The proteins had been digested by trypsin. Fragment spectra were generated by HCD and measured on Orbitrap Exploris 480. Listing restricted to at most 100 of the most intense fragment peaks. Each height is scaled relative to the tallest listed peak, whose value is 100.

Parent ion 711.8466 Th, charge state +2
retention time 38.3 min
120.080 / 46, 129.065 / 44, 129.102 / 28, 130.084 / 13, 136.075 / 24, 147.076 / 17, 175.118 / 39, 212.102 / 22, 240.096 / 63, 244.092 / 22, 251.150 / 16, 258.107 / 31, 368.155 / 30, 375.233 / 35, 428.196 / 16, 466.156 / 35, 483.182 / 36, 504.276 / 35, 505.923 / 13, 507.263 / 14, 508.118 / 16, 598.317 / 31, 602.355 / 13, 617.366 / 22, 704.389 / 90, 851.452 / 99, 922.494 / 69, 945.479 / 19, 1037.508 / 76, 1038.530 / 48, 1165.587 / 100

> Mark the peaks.
1165.587 y(10) | 851.452 y(7) | 704.389 y(6) | 922.494 y(8) | 240.096 b(2)-H2O | 120.080 imm(F) | 175.118 y(1) | 483.182 b(4)-H2O | 504.276 y(4) | 375.233 y(3) | 258.107 b(2) | 368.155 b(3)-H2O | 244.092 internal QD | 617.366 y(5)

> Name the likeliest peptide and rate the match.
  EQQDAFSLESLR (confidence 0.99)

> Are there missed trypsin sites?
None.